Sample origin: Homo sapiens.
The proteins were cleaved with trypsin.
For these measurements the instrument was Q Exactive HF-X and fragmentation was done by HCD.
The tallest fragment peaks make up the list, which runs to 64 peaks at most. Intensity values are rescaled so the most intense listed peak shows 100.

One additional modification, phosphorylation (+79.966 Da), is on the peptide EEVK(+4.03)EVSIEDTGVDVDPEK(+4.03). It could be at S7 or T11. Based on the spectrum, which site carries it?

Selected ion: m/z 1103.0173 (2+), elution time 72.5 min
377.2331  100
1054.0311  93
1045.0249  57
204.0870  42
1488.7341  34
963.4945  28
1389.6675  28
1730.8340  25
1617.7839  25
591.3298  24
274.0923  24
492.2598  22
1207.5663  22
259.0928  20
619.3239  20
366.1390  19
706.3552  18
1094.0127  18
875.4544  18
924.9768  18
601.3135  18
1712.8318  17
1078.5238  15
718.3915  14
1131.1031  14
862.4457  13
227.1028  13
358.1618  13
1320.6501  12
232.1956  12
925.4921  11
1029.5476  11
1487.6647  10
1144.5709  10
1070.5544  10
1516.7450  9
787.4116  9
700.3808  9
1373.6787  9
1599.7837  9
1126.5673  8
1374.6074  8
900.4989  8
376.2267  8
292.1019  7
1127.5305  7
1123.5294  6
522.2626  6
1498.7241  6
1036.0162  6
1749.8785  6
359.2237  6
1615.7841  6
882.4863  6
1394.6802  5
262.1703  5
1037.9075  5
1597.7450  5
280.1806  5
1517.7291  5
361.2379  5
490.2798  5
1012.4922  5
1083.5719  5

Ion evidence (y9 at 963.4945, y10 at 1078.5238 and y11 at 1207.5663) fits S7, not T11. The modification is placed on S7, which gives EEVK(+4.03)EVS(+79.97)IEDTGVDVDPEK(+4.03).

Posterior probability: 99%
Fragment matches: 280.1806 = y2 | 377.2331 = y3 | 492.2598 = y4 | 591.3298 = y5 | 706.3552 = y6 | 862.4457 = y8 | 963.4945 = y9 | 1078.5238 = y10 | 1207.5663 = y11 | 1320.6501 = y12 | 259.0928 = b2 | 358.1618 = b3 | 490.2798 = b4 | 619.3239 = b5 | 718.3915 = b6 | 1127.5305 = b9 | 262.1703 = y2-18 | 359.2237 = y3-18 | 1389.6675 = y13-98 | 1488.7341 = y14-98 | 1617.7839 = y15-98 | 875.4544 = y16-98^2 | 601.3135 = b5-18 | 700.3808 = b6-18 | 787.4116 = b7-98 | 900.4989 = b8-98 | 1029.5476 = b9-98 | 1144.5709 = b10-98 | 1516.7450 = b14-98 | 1730.8340 = b16-98 | 1054.0311 = precursor-98^2 | 1094.0127 = precursor-18^2 | 227.1028 = PE internal | 232.1956 = VK(+4.03) internal | 361.2379 = EVK(+4.03) internal